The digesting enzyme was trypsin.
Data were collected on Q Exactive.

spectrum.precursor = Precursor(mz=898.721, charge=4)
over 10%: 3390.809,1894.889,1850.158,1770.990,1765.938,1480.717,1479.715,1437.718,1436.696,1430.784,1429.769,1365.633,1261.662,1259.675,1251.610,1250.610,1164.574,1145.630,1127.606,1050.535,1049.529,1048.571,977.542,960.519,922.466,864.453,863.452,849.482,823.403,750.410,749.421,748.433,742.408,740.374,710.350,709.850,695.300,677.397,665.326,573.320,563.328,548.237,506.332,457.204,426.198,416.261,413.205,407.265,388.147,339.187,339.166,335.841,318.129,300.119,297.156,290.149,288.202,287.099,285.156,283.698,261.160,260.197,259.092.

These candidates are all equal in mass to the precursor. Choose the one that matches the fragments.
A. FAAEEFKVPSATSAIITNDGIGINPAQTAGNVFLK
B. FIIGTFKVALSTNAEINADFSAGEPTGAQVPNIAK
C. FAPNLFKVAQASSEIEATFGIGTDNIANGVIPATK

Option A. Matched ions (b and y): 18 for A, 2 for B and 1 for C.

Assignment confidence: 0.99
What each peak is: y2 = 260.197; y3 = 407.265; y4 = 506.332; y6 = 677.397; y7 = 748.433; y8 = 849.482; y9 = 977.542; y10 = 1048.571; y11 = 1145.630; y11++ = 573.320; y12 = 1259.675; y14 = 1429.769; b3 = 290.149; b5 = 548.237; b6 = 695.300; b7 = 823.403; b8 = 922.466; b14 = 1436.696; y9-NH3 = 960.519; b14-H2O++ = 709.850; b14-NH3++ = 710.350; internal EE = 259.092; internal FL = 261.160; internal GIN = 285.156; internal NDG = 287.099; internal PAQ = 297.156; internal TNDG = 388.147; y14 isotope = 1430.784